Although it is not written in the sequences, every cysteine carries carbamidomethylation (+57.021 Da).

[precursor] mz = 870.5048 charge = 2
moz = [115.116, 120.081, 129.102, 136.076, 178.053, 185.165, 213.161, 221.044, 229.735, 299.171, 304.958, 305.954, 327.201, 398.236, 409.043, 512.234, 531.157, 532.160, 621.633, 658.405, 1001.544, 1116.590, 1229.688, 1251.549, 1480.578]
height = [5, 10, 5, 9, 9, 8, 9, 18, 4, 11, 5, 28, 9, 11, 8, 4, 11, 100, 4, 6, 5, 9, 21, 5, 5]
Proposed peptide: VLNALLDEITGALNRK, 90%
Mods: none | Explained intensity: 28% | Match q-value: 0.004
Fragment matches:
mz,ion
129.102,y1-H2O
185.165,a2
213.161,b2
299.171,internal-LNA
327.201,b3
398.236,b4
658.405,y6
1116.590,y10
1229.688,y11

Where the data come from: Digestion enzyme: trypsin. The mass spectrometer was Orbitrap Fusion. Charge deconvolution was applied to those fragments whose charge was readable.